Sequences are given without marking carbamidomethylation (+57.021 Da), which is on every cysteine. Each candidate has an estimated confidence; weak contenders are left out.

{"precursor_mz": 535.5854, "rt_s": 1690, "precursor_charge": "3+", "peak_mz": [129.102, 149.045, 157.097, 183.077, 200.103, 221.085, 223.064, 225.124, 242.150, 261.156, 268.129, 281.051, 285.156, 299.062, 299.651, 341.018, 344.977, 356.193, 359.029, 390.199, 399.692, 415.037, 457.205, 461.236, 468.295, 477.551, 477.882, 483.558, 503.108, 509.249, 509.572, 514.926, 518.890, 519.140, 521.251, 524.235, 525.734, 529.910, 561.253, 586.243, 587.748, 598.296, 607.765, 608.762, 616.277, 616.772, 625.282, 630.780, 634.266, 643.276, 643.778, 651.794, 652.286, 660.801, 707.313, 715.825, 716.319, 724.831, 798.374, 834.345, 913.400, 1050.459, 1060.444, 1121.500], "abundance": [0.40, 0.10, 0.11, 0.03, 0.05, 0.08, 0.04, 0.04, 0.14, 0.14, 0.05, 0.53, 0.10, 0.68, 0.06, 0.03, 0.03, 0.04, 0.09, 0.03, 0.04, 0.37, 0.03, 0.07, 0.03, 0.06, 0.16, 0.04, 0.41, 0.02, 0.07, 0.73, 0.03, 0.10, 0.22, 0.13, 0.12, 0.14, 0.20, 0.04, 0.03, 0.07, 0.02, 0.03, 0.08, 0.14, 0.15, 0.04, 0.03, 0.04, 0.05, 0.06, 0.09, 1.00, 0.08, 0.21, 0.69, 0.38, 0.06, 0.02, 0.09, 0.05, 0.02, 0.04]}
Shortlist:
  [Carbamyl]-IQAQAHDAEHAENK, 0.75
  other, 0.25
Peaks accounted for: 129.102 -> a1; 157.097 -> b1; 200.103 -> internal QA; 261.156 -> y2; 268.129 -> b2-NH3; 285.156 -> b2; 299.651 -> y5++; 356.193 -> b3; 390.199 -> y3; 399.692 -> y7++; 457.205 -> y8++; 461.236 -> y4; 483.558 -> y13+++; 525.734 -> y9++; 529.910 -> parent-NH3+++; 561.253 -> y10++; 598.296 -> y5; 616.277 -> y11-H2O++; 616.772 -> y11-NH3++; 625.282 -> y11++; 651.794 -> y12-H2O++; 652.286 -> y12-NH3++; 660.801 -> y12++; 715.825 -> y13-H2O++; 716.319 -> y13-NH3++; 724.831 -> y13++; 798.374 -> y7; 913.400 -> y8; 1050.459 -> y9; 1121.500 -> y10

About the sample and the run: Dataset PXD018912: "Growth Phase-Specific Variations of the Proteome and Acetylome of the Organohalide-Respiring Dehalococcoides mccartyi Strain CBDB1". Origin (species): Dehalococcoides mccartyi CBDB1. The study examines how the proteome and the lysine acetylome of the organohalide-respiring bacterium Dehalococcoides mccartyi strain CBDB1 change across growth phases when it grows on 1,2,3-trichlorobenzene. Triplicate cultures were harvested in exponential and stationary phase. A second experiment also covered the inoculum and a control culture without electron acceptor, alongside transcript quantification of reductive dehalogenase genes. Peptides were generated by digestion with trypsin.